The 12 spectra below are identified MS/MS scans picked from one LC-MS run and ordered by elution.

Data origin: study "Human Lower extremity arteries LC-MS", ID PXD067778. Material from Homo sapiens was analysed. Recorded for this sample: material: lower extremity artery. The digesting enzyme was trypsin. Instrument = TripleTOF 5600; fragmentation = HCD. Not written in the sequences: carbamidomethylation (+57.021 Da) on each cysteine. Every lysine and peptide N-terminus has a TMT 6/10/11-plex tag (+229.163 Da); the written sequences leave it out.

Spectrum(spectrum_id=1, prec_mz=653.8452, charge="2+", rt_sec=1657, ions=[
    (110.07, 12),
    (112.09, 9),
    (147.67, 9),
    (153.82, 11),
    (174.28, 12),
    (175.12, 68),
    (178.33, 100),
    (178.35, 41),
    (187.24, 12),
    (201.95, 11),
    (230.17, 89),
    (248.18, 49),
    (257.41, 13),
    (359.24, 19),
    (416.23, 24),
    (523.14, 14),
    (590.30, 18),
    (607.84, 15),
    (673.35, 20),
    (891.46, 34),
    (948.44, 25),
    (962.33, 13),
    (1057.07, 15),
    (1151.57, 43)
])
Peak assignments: [(112.09, "immonium R-NH3"), (175.12, "y1"), (230.17, "intact tag"), (359.24, "y3"), (416.23, "b2"), (590.30, "b4"), (673.35, "b5-H2O"), (891.46, "y8"), (948.44, "b7")]
Best candidate: ADSSTQELAR (90%)
Modified residues: only the fixed ones
Chemical formula: C50[13C]4H92N15[15N]O21
Error: +2.4 ppm
Intensity explained: 45%
From protein: Synaptopodin 2-like protein (SYNPO2L, Q9H987)
Residues: 398-407
Taxon: Homo sapiens

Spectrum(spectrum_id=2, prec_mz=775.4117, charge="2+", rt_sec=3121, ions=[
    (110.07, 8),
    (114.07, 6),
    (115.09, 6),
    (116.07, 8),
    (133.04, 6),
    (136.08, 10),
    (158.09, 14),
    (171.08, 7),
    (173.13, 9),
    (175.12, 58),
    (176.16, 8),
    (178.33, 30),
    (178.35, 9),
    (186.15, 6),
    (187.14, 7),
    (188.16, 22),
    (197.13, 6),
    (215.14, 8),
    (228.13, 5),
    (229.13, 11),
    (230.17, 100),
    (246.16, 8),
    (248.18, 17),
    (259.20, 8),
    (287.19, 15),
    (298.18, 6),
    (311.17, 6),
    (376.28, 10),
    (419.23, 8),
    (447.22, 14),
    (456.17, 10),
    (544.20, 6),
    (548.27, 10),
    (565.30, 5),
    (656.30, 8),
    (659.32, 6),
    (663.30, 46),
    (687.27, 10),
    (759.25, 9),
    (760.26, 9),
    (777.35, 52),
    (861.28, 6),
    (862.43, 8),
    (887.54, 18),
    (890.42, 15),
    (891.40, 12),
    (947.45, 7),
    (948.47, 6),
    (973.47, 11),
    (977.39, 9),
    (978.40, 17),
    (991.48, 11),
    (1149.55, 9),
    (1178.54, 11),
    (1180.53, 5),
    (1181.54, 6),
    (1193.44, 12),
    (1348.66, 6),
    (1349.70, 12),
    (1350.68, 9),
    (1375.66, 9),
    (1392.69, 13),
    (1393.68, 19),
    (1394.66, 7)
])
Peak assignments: [(133.04, "immonium C(cam)"), (158.09, "y1-NH3"), (175.12, "y1"), (229.13, "y2-NH3"), (230.17, "intact tag"), (246.16, "y2"), (259.20, "a1"), (287.19, "b1"), (419.23, "a2"), (447.22, "b2"), (548.27, "b3"), (663.30, "b4"), (777.35, "b5"), (862.43, "a6"), (887.54, "y8"), (890.42, "b6"), (973.47, "b7-H2O"), (991.48, "b7")]
Best candidate: GCTDNLTLTVAR (99%)
Modified residues: only the fixed ones
Chemical formula: C61[13C]4H113N18[15N]O22S
Error: -2.9 ppm
Intensity explained: 49%
From protein: PDZ and LIM domain protein 1 (PDLIM1, O00151)
Residues: 72-83
Taxon: Homo sapiens

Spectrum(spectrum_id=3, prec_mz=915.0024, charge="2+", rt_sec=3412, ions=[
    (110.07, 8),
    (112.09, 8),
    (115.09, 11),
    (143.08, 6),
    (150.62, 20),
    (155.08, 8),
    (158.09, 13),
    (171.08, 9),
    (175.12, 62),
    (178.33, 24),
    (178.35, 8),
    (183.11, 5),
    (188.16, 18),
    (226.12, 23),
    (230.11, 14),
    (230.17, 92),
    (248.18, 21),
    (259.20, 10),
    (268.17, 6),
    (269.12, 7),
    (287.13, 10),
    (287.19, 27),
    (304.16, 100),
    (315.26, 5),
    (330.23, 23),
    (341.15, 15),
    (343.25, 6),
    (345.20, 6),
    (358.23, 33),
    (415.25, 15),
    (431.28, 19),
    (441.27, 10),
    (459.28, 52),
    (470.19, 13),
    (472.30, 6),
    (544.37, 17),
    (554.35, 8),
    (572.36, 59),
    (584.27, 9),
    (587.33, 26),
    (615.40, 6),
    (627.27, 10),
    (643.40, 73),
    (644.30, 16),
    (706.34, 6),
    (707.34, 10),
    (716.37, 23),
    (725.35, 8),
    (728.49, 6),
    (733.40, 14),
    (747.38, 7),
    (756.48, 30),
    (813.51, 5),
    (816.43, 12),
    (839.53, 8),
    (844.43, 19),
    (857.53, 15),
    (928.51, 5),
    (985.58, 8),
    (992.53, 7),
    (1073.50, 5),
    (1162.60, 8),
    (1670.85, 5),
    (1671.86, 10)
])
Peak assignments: [(112.09, "immonium R-NH3"), (158.09, "y1-NH3"), (175.12, "y1"), (226.12, "internal-PQ"), (230.11, "internal-TQ"), (230.17, "intact tag"), (259.20, "a1"), (287.13, "y2-NH3"), (287.19, "b1"), (304.16, "y2"), (330.23, "a2"), (341.15, "internal-PQD"), (358.23, "b2"), (431.28, "a3"), (459.28, "b3"), (470.19, "internal-PQDE"), (544.37, "a4"), (554.35, "b4-H2O"), (572.36, "b4"), (627.27, "y5-NH3"), (643.40, "b5"), (644.30, "y5"), (728.49, "a6"), (756.48, "b6"), (857.53, "b7"), (985.58, "b8")]
Best candidate: GATLALTQVTPQDER (99%)
Modified residues: only the fixed ones
Chemical formula: C75[13C]4H134N21[15N]O27
Error: +0.5 ppm
Intensity explained: 66%
From protein: Cell surface glycoprotein MUC18 (MCAM, P43121)
Residues: 98-112
Taxon: Homo sapiens

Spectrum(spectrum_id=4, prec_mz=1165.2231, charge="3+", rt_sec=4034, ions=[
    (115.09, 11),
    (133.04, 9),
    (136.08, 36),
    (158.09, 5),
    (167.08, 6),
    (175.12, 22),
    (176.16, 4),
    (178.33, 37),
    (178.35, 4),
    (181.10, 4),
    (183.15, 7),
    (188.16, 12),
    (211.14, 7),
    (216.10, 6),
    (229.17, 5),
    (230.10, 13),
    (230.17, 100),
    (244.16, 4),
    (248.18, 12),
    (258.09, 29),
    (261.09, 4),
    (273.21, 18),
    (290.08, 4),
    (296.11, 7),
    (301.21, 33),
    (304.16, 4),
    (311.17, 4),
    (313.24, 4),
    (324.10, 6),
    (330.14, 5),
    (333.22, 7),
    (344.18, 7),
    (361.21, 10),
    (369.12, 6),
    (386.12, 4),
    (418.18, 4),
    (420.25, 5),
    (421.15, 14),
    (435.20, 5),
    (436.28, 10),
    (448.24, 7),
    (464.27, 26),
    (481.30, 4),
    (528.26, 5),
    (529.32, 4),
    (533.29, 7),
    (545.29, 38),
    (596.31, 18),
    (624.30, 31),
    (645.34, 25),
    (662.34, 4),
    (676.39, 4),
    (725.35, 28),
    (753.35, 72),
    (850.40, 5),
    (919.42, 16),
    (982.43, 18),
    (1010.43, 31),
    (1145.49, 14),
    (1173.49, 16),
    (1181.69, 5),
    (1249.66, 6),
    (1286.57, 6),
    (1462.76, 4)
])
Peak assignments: [(133.04, "immonium C(cam)"), (136.08, "immonium Y"), (158.09, "y1-NH3"), (175.12, "y1"), (183.15, "internal-PI-CO"), (211.14, "internal-PI"), (216.10, "internal-NT"), (230.10, "internal-PC-CO"), (230.17, "intact tag"), (258.09, "internal-PC"), (261.09, "internal-ME"), (273.21, "a1"), (290.08, "internal-CE"), (296.11, "internal-YC-CO"), (301.21, "b1"), (304.16, "y2"), (324.10, "internal-YC"), (344.18, "internal-TLE"), (418.18, "y3-NH3"), (421.15, "internal-PCY"), (435.20, "y3"), (436.28, "a2"), (464.27, "b2"), (596.31, "a3"), (624.30, "b3"), (645.34, "y5"), (725.35, "a4"), (753.35, "b4"), (850.40, "b5"), (982.43, "a6"), (1010.43, "b6"), (1145.49, "a7"), (1173.49, "b7"), (1249.66, "y8"), (1286.57, "b8")]
Best candidate: AYCEPCYINTLEQCNVCSKPIMER (99%)
Modified residues: only the fixed ones
Chemical formula: C142[13C]8H239N37[15N]2O46S5
Error: +2.9 ppm
Intensity explained: 73%
From protein: Lipoma-preferred partner (LPP, Q93052)
Residues: 463-486
Taxon: Homo sapiens

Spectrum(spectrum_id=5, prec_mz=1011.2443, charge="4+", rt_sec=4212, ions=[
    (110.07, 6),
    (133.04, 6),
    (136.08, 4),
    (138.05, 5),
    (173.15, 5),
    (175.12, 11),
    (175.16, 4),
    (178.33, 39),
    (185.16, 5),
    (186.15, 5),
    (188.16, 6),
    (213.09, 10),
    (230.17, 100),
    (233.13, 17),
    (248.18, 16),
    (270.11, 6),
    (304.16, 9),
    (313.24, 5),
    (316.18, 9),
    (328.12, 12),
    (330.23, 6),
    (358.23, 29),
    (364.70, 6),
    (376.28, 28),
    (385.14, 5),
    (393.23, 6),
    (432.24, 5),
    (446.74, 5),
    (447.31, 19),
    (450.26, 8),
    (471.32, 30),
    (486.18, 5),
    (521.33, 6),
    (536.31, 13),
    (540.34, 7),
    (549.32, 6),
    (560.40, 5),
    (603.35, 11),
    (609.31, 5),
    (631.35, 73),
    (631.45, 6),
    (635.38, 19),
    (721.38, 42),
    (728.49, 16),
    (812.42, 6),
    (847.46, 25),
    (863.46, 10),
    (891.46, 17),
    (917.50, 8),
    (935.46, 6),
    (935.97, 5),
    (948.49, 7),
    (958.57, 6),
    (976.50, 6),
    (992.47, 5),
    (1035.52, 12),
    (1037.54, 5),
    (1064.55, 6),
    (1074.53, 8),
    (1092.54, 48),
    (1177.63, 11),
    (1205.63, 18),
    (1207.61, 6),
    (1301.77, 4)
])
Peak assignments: [(133.04, "immonium C(cam)"), (136.08, "immonium Y"), (213.09, "internal-PD"), (230.17, "intact tag"), (270.11, "internal-GPD"), (328.12, "internal-PDD"), (330.23, "a1"), (358.23, "b1"), (376.28, "y1"), (385.14, "internal-GPDD"), (471.32, "b2"), (486.18, "internal-PDDSA"), (536.31, "y2"), (603.35, "a3"), (631.35, "b3"), (635.38, "y3"), (847.46, "y5"), (863.46, "a5"), (891.46, "b5"), (948.49, "b6"), (976.50, "y6"), (992.47, "y12++"), (1035.52, "b7"), (1064.55, "a8"), (1074.53, "b8-H2O"), (1092.54, "b8"), (1177.63, "a9"), (1205.63, "b9")]
Best candidate: QICPYGSGIIVGPDDSAVDMDECKEPDVCK (90%)
Modified residues: only the fixed ones
Chemical formula: C163[13C]12H280N39[15N]3O58S4
Error: +0.8 ppm
Intensity explained: 62%
From protein: Fibrillin-1 (FBN1, P35555)
Residues: 2109-2138
Taxon: Homo sapiens

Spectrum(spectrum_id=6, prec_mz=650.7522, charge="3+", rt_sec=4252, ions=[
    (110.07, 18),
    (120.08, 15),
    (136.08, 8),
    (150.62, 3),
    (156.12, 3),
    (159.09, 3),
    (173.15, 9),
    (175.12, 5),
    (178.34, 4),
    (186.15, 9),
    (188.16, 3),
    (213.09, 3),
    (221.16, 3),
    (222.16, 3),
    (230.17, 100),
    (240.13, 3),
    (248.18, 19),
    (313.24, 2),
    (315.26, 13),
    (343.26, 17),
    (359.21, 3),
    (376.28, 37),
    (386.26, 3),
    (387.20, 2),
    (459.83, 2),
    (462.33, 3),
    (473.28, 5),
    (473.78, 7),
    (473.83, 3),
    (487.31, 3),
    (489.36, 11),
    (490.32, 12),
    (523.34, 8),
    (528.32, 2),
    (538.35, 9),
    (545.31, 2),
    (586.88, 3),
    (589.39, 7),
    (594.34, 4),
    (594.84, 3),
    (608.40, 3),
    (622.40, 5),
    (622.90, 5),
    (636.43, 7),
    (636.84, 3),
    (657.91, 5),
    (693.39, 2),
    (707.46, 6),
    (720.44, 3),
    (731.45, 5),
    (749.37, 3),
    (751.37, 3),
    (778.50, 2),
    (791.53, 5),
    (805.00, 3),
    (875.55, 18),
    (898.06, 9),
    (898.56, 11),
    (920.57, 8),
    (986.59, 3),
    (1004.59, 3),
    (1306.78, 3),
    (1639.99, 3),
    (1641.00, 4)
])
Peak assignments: [(120.08, "immonium F"), (230.17, "intact tag"), (240.13, "internal-PAA"), (315.26, "a1"), (343.26, "b1"), (376.28, "y1"), (387.20, "internal-PAAF"), (462.33, "a2"), (473.83, "b4++"), (489.36, "y2"), (490.32, "b2"), (538.35, "b5++"), (586.88, "b6++"), (589.39, "b3"), (622.40, "b7++"), (622.90, "b7++ isotope"), (636.43, "y3"), (657.91, "b8++"), (707.46, "y4"), (731.45, "b9++"), (778.50, "y5"), (875.55, "y6"), (986.59, "y7-H2O"), (1004.59, "y7")]
Best candidate: LFVKEPAAFLK (99%)
Modified residues: only the fixed ones
Chemical formula: C87[13C]12H159N16[15N]3O20
Error: +1.3 ppm
Intensity explained: 59%
From protein: Titin (TTN, Q8WZ42)
Residues: 6907-6917
Taxon: Homo sapiens

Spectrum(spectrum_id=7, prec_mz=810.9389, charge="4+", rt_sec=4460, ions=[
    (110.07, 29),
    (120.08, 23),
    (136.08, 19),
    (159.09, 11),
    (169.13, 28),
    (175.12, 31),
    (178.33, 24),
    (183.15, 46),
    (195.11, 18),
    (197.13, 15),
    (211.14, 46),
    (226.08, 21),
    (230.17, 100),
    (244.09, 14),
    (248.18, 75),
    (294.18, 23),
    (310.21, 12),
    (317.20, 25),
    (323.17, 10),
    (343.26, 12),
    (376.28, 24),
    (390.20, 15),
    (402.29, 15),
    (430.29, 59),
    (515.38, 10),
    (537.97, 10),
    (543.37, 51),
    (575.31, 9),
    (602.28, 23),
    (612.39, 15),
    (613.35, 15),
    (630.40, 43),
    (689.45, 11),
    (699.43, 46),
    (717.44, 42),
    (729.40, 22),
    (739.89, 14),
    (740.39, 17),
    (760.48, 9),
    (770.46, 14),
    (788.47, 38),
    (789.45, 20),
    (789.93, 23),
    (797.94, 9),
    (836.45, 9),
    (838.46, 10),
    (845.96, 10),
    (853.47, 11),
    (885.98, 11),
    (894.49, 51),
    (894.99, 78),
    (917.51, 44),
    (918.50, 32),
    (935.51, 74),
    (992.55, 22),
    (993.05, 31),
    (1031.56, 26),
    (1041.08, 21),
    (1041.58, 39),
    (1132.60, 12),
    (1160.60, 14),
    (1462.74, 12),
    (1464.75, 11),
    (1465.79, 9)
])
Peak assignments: [(159.09, "immonium W"), (169.13, "internal-PV-CO"), (175.12, "y1"), (183.15, "internal-PL-CO"), (195.11, "internal-PP"), (197.13, "internal-PV"), (211.14, "internal-PL"), (226.08, "internal-EN-H2O"), (230.17, "intact tag"), (244.09, "internal-EN"), (294.18, "internal-PPV"), (310.21, "internal-VPL"), (317.20, "b1"), (323.17, "internal-PPQ"), (402.29, "a2"), (430.29, "b2"), (515.38, "a3"), (543.37, "b3"), (612.39, "b4-H2O"), (613.35, "y5"), (630.40, "b4"), (689.45, "a5"), (699.43, "b5-H2O"), (717.44, "b5"), (739.89, "y12++"), (740.39, "y12++ isotope"), (760.48, "a6"), (770.46, "b6-H2O"), (788.47, "b6"), (838.46, "y7"), (845.96, "y14++"), (885.98, "y15-NH3++"), (894.49, "y15++"), (894.99, "y15++ isotope"), (917.51, "b7"), (935.51, "y8"), (992.55, "y17++"), (993.05, "y17++ isotope"), (1031.56, "b8"), (1041.08, "y18++"), (1041.58, "y18++ isotope"), (1132.60, "a9"), (1160.60, "b9")]
Best candidate: SLLSSAENEPPVPLVSNWRPPQPINNR (99%)
Modified residues: only the fixed ones
Chemical formula: C141[13C]4H231N40[15N]O43
Error: +0.3 ppm
Intensity explained: 75%
From protein: Carbonic anhydrase 3 (CA3, P07451)
Residues: 227-253
Taxon: Homo sapiens

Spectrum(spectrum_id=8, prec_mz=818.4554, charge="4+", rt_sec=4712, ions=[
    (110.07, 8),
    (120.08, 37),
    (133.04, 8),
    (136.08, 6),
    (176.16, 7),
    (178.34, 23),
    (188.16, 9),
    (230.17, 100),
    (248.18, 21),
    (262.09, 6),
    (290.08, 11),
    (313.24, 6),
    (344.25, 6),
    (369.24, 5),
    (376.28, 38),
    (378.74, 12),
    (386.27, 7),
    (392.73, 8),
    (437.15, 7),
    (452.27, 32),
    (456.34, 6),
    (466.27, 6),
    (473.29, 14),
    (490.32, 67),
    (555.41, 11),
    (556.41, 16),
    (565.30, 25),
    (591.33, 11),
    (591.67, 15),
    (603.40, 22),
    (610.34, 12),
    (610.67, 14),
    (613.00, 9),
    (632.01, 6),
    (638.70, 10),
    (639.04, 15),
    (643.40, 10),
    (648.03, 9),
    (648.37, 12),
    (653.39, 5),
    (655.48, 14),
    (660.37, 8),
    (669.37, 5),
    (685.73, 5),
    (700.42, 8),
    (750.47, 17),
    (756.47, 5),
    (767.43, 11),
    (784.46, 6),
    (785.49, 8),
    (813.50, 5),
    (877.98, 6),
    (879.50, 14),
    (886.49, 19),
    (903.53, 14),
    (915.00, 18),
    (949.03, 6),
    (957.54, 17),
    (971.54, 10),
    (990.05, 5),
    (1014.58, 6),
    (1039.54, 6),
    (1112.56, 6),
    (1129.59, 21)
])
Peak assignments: [(120.08, "immonium F"), (133.04, "immonium C(cam)"), (230.17, "intact tag"), (376.28, "y1"), (386.27, "b1"), (392.73, "b5++"), (437.15, "internal-CEF"), (466.27, "b6++"), (473.29, "y2-NH3"), (490.32, "y2"), (603.40, "y3"), (643.40, "internal-DGLK"), (653.39, "b4-NH3"), (669.37, "b14+++"), (750.47, "y4"), (756.47, "a5"), (767.43, "b5-NH3"), (784.46, "b5"), (879.50, "y5"), (1039.54, "y6"), (1129.59, "b8-CH4SO")]
Best candidate: RIGNNFM(+15.99)DGLKDGIILCEFINK (90%)
Modified residues: oxidation on M7
Chemical formula: C137[13C]12H243N34[15N]3O40S2
Error: +1.6 ppm
Intensity explained: 46%
From protein: Calponin-1 (CNN1, P51911)
Residues: 45-66
Taxon: Homo sapiens

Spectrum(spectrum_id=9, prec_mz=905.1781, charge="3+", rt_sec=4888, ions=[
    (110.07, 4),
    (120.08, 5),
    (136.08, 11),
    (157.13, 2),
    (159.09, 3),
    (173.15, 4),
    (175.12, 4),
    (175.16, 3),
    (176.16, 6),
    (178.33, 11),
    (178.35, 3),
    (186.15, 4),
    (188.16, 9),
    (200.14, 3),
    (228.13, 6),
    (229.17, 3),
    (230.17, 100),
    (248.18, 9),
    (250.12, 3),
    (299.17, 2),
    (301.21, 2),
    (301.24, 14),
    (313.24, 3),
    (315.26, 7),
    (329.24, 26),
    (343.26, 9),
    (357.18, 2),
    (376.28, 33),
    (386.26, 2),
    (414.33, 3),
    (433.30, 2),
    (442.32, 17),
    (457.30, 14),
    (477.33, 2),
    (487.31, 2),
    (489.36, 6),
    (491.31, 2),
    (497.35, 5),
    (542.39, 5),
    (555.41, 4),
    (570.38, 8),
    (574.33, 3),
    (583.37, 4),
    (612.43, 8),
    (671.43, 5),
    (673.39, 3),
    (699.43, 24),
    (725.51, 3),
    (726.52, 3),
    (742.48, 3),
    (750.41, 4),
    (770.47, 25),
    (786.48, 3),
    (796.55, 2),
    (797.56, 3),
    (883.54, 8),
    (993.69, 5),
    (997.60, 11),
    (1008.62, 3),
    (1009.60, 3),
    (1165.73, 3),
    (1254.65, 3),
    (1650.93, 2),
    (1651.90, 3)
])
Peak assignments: [(120.08, "immonium F"), (136.08, "immonium Y"), (230.17, "intact tag"), (299.17, "internal-AIN"), (315.26, "a1"), (343.26, "b1"), (357.18, "internal-NLE"), (376.28, "y1"), (457.30, "b2"), (489.36, "y2"), (497.35, "y4++"), (542.39, "a3"), (570.38, "b3"), (583.37, "y6++"), (671.43, "a4"), (699.43, "b4"), (770.47, "b5"), (883.54, "b6"), (993.69, "y4"), (997.60, "b7"), (1165.73, "y6")]
Best candidate: LNLEAINYMAADGDFKIK (99%)
Modified residues: only the fixed ones
Chemical formula: C115[13C]12H204N25[15N]3O34S
Error: -0.2 ppm
Intensity explained: 58%
From protein: Galectin-1 (LGALS1, P09382)
Residues: 113-130
Taxon: Homo sapiens

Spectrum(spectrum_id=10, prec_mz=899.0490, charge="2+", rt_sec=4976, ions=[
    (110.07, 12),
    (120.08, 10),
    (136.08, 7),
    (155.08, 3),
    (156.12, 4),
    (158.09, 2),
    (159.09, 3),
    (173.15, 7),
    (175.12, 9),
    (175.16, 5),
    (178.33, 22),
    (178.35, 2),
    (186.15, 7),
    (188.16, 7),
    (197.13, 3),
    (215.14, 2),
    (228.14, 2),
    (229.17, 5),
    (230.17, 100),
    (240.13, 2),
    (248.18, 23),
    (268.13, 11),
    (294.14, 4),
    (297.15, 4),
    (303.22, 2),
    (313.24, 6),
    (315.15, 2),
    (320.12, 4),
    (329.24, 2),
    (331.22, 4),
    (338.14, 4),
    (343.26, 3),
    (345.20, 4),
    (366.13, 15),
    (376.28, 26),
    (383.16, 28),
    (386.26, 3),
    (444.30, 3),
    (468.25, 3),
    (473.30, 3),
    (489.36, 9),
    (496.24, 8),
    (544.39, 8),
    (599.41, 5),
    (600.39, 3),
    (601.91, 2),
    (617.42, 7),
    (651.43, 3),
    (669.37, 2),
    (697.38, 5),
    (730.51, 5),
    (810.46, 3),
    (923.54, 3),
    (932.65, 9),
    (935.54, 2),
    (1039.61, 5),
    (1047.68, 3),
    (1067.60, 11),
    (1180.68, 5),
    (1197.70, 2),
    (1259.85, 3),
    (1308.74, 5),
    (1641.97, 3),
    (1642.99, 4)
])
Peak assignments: [(110.07, "immonium H"), (230.17, "intact tag"), (329.24, "b1"), (376.28, "y1"), (489.36, "y2"), (599.41, "y3-H2O"), (600.39, "y3-NH3"), (617.42, "y3"), (730.51, "y4"), (1067.60, "b8"), (1180.68, "b9"), (1308.74, "b10")]
Best candidate: VLGNM(+15.99)VHAIQIK (90%)
Modified residues: oxidation on M5
Chemical formula: C75[13C]8H143N19[15N]2O20S
Error: +4.8 ppm
Intensity explained: 39%
From protein: Neurofibromin (NF1, P21359)
Residues: 1001-1012
Taxon: Homo sapiens

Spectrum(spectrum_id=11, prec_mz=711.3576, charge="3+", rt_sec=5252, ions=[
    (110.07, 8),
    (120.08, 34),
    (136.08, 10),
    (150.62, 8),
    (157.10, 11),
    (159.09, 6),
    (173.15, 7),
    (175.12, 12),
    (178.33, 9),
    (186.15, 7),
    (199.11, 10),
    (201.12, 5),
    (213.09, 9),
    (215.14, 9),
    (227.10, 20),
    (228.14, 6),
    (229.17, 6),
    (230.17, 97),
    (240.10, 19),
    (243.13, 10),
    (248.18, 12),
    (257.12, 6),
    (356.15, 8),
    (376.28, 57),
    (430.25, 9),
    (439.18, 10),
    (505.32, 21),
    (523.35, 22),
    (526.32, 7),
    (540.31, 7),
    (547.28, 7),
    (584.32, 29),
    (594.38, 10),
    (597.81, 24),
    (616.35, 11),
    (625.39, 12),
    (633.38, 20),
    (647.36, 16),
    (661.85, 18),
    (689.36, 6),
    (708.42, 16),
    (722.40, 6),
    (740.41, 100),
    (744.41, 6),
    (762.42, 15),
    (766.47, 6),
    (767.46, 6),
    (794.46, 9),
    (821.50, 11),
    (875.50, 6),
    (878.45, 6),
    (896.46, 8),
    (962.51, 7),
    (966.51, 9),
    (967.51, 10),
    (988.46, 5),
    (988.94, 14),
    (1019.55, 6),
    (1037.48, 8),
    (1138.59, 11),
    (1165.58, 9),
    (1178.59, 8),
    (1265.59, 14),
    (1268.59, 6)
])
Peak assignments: [(230.17, "intact tag"), (376.28, "y1"), (505.32, "y2"), (616.35, "y3-H2O"), (625.39, "b5"), (722.40, "b6-H2O"), (740.41, "b6")]
Best candidate: VAGPADAPMDSGAEEEK (90%)
Modified residues: only the fixed ones
Chemical formula: C84[13C]8H148N20[15N]2O33S
Error: +0.0 ppm
Intensity explained: 33%
From protein: Histone-lysine N-methyltransferase, H3 lysine-79 specific (DOT1L, Q8TEK3)
Residues: 364-380
Taxon: Homo sapiens

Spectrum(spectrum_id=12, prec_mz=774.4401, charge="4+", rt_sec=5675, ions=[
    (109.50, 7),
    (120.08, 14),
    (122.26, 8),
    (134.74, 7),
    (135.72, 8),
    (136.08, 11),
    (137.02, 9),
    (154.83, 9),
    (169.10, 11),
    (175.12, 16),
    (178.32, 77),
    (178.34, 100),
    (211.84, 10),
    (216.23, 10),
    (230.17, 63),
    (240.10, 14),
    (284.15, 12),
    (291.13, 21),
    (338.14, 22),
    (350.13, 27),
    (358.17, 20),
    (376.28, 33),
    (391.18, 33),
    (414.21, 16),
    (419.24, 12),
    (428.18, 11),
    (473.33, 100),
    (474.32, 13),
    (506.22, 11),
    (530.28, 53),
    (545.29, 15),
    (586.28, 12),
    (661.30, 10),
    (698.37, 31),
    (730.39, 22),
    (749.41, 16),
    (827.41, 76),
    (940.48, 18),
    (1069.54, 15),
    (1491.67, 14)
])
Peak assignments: [(120.08, "immonium F"), (230.17, "intact tag"), (376.28, "y1"), (473.33, "y2"), (530.28, "b3"), (698.37, "b5"), (827.41, "b6"), (1069.54, "b8")]
Best candidate: NADPAELEQIVLSPAFILAAESLPK (90%)
Modified residues: only the fixed ones
Chemical formula: C136[13C]8H234N30[15N]2O42
Error: -1.8 ppm
Intensity explained: 39%
From protein: Collagen alpha-3(VI) chain (COL6A3, P12111)
Residues: 977-1001
Taxon: Homo sapiens